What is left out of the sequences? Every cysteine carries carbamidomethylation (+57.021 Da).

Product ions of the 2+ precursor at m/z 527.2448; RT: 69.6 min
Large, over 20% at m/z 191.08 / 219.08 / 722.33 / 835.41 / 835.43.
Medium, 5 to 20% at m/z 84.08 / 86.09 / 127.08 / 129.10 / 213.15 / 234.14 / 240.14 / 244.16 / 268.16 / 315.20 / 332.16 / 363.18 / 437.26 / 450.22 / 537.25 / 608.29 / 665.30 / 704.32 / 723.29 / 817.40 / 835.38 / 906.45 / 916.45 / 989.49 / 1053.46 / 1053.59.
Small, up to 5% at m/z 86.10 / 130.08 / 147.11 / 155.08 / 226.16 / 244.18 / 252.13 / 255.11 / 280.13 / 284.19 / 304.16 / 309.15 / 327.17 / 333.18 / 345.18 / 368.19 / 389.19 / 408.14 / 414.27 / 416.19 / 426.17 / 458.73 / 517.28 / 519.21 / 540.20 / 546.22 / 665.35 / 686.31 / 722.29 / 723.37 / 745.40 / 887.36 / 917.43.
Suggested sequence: M(+15.99)ALGGASSESK [very strong]
PTMs: oxidation on M1
Formula: C41H72N12O18S
Explained intensity: 49%
Backbone bonds with an ion: 9 of 10
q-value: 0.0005
Protein: 36 kDa antigen (HP_1488, P94851)
Residues: 173-183
Precursor neutral mass: 1052.475 Da
Residues the ladder does not order: S10-K11
Peak identities: 86.09: Imm-L/I; 129.10: y1-H2O; 155.08: b2-CH4SO; 191.08: a2; 234.14: y2; 268.16: b3-CH4SO; 304.16: a3; 332.16: b3; 345.18: y3-H2O; 363.18: y3; 389.19: b4; 450.22: y4; 537.25: y5; 608.29: y6; 665.30: y7; 704.32: y8-H2O; 722.33: y8; 817.40: y9-H2O; 835.41: y9; 906.45: y10

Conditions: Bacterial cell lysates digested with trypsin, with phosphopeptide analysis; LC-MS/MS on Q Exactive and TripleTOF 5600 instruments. Sample details: organism: Helicobacter pylori. The digest was prepared with trypsin.